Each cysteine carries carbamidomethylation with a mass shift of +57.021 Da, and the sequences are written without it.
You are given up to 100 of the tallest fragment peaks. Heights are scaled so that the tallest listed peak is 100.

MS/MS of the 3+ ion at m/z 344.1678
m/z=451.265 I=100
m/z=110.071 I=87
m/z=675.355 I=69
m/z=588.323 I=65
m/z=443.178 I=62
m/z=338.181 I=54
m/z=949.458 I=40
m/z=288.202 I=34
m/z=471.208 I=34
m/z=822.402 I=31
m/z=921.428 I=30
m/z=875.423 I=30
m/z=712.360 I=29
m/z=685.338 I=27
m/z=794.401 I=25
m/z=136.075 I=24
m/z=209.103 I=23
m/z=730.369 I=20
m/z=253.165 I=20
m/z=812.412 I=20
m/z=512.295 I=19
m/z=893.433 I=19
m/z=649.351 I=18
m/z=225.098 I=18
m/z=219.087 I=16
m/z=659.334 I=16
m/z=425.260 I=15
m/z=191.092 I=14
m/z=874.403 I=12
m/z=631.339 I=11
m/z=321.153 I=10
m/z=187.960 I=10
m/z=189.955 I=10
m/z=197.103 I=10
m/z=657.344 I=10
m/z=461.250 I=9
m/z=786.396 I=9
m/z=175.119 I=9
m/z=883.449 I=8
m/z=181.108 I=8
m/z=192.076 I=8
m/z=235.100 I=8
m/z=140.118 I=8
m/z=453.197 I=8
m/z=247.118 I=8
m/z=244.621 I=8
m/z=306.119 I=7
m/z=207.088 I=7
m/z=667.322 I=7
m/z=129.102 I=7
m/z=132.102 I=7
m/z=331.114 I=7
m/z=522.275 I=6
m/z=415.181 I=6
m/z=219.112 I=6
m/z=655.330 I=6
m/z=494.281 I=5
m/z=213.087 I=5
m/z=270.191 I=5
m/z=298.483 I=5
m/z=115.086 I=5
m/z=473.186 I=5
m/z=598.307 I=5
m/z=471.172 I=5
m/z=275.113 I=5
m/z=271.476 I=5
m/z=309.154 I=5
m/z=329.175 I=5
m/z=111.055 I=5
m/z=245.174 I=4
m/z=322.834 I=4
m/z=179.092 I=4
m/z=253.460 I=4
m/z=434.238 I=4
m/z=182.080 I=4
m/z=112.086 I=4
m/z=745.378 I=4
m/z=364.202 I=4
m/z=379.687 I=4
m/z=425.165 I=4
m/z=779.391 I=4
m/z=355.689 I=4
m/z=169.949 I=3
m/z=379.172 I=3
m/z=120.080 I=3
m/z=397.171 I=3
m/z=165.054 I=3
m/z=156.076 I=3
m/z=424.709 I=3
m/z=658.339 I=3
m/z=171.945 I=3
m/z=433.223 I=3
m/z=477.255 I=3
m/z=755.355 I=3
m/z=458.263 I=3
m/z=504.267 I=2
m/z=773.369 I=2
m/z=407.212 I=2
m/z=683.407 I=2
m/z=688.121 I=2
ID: M(+15.99)AHSHLRY
P(correct): 99%
PTMs: oxidation on M1
Molecular formula: C44H67N15O12S
Theoretical neutral mass: 1029.4814 Da
Precursor mass error: +0.1 ppm
Share of listed intensity explained: 43%
Backbone bonds with an ion: 7 of 7
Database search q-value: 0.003
From protein: Nonsense-mediated mRNA decay factor SMG9 (SMG9, Q9H0W8)
Ion assignments: 110.071 immonium H | 112.086 immonium R-NH3 | 136.075 immonium Y | 181.108 internal AH-CO | 182.080 y1 | 197.103 internal HS-CO | 207.088 internal HS-H2O | 209.103 internal AH | 225.098 internal HS | 270.191 internal LR | 271.476 y6 3+ | 321.153 y2-NH3 | 322.834 p-CH4SO 3+ | 329.175 y5-H2O 2+ | 338.181 y2 | 379.172 b4-CH4SO | 433.223 y7-H2O 2+ | 434.238 y3-NH3 | 451.265 y3 | 494.281 internal SHLR | 588.323 y4 | 657.344 y5-H2O | 675.355 y5 | 794.401 y6-H2O | 812.412 y6 | 883.449 y7

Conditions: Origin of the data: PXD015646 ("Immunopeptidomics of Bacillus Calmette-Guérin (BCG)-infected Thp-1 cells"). Sample details: organism: Homo sapiens infected with Mycobacterium bovis BCG; strain: THP-1; material: macrophage-like cells (PMA-differentiated); treatment: infection with BCG-GFP; extract: HLA class I-bound peptides (W6/32 immunoprecipitation); fraction: pooled odd HPLC fractions. The peptides were measured without protease digestion. Acquired on Orbitrap Fusion Lumos.